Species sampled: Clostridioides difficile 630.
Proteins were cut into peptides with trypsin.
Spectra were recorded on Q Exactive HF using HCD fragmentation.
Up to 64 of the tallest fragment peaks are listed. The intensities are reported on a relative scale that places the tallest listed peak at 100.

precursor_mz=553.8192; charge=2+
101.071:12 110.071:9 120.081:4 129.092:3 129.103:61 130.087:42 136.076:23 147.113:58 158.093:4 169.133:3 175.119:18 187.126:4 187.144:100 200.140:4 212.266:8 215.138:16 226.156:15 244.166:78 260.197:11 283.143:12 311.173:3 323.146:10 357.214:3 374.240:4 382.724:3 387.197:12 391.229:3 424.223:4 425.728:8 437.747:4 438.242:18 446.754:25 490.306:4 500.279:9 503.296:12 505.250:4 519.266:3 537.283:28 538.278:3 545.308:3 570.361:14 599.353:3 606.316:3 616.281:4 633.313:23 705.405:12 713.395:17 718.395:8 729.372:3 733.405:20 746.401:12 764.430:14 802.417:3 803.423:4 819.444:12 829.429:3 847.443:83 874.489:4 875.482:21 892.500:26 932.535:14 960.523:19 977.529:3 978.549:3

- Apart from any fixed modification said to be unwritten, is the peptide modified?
  Yes, list carbamidomethylation on H4.

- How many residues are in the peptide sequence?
  9 amino acid residues.

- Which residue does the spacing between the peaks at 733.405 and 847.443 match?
  The gap equals 114.038 and corresponds to asparagine (N), which has a residue mass of 114.043.

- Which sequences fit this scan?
  TIQH[+57.0215]PVNIK, probable, 90%

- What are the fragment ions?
  * 147.11 = y1
* 260.20 = y2
* 374.24 = y3
* 570.36 = y5
* 382.72 = y6²⁺
* 892.50 = y7
* 446.75 = y7²⁺
* 503.30 = y8²⁺
* 215.14 = b2
* 537.28 = b4
* 733.41 = b6
* 847.44 = b7
* 424.22 = b7²⁺
* 960.52 = b8
* 129.10 = y1-H2O
* 130.09 = y1-NH3
* 357.21 = y3-NH3
* 875.48 = y7-NH3
* 438.24 = y7-NH3²⁺
* 519.27 = b4-H2O
* 829.43 = b7-H2O
* 187.14 = a2
* 705.41 = a6
* 819.44 = a7
* 932.54 = a8
* 545.31 = precursor-NH3²⁺
* 311.17 = int PVN
* 323.15 = int QH[+57.0215]
* 505.25 = int H[+57.0215]PVN
* 101.07 = Imm-Q
* 110.07 = Imm-H